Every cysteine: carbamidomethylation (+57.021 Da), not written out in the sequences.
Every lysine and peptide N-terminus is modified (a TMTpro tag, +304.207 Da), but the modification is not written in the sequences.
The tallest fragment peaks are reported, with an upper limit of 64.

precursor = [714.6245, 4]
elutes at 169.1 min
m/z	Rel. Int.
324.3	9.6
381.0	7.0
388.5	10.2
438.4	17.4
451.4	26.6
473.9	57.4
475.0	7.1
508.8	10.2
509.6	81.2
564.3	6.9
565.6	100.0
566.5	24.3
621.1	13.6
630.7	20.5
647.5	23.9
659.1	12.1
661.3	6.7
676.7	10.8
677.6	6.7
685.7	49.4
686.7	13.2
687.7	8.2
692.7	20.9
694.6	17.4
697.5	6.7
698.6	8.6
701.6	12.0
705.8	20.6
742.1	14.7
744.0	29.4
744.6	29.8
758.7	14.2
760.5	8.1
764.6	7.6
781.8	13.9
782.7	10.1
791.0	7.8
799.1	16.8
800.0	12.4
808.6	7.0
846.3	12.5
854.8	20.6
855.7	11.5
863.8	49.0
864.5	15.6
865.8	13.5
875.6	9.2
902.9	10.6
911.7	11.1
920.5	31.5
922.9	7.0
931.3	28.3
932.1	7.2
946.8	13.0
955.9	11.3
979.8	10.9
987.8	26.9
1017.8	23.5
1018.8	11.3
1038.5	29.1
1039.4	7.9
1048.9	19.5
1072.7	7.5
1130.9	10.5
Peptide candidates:
* NNNIDAAIENIENMLTSENK (confidence 0.99)
Molecular formula: C107[13C]14H201N29[15N]4O43S | Calculated monoisotopic mass: 2854.4628 Da | Explained intensity: 59% | From protein: Leucine-rich PPR motif-containing protein, mitochondrial (LRPPRC, P42704) | Protein's organism: Homo sapiens | Neutral mass: 2854.469 Da | Order taken from the database: N1-N3, T16-S17
Matched peaks:
y2 565.6
b7++ 509.6
b6++ 473.9
y9++ 685.7
y12++ 863.8
b11++ 744.0
b14++ 931.3
b15++ 987.8
y1 451.4
y2 iso1 566.5
b3 647.5
b7 1017.8
y16++ 1048.9
y3 694.6
y11++ 799.1
y10++ 742.1
y8++ 621.1
b13++ 865.8
b6 or y14-H2O++ 946.8
y14++ 955.9
b7 iso1 1018.8
b5 875.6
b4 760.5
y4-NH3 764.6
b17-H2O++ 1072.7
b4++ 381.0
b12++ 808.6

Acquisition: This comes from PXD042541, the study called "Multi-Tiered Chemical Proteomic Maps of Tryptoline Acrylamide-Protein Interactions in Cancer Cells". The specimen is from Homo sapiens. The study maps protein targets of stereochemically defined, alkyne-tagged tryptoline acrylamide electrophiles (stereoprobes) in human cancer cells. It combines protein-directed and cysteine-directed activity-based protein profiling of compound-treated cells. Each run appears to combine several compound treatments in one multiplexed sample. Experimental condition: strain: Ramos; material: cells. Enzyme used for proteolysis: trypsin. For these spectra the fragmentation method was CID. Expect fragment mass errors of up to 0.5 m/z.